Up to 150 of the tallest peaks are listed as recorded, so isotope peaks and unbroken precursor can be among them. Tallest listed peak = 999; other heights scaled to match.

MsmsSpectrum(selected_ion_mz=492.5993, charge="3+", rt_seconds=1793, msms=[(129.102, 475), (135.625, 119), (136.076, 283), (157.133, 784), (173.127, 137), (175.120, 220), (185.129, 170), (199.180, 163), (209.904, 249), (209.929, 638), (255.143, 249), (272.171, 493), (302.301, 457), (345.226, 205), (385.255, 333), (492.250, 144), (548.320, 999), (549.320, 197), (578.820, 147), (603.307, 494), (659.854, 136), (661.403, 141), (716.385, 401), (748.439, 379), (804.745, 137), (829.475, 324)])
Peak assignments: y1 at 175.120; y2 at 272.171; y3 at 385.255; y4 at 548.320; y5 at 661.403; y6 at 748.439; b2 at 185.129; y2-NH3 at 255.143; a2 at 157.133; Y immonium at 136.076; y4+i at 549.320
First choice: AIQEASQSIYIPR - near certain
Modified residues: none
Formula: C65H106N18O21
Calculated monoisotopic mass: 1474.7780 Da
Precursor error: -1.3 ppm
Intensity explained: 50%
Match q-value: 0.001
Neutral mass: 1474.776 Da
Residues the ladder does not order: A1-I2, Q3-Q7

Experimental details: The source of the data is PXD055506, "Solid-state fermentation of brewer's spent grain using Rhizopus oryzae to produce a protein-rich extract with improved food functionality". Organisms in this study: Hordeum vulgare and Rhizopus arrhizus. Brewer's spent grain, a brewing side stream, was fermented in solid state with the edible fungus Rhizopus oryzae to make a protein-rich extract for food use. Proteomics characterised the protein composition of raw and fermented spent grain and of protein extracts made from fermented and non-fermented grain, including different fermentation times. Proteins extracted in iST PreOmics Lyse buffer with focused ultrasonication, digested with the iST PreOmics kit; LC-MS/MS on a Q Exactive HF. Recorded for this sample: treatment: solid-state fermentation with Rhizopus oryzae; material: brewer's spent grain. The protease used was trypsin. Instrument: Q Exactive HF, HCD.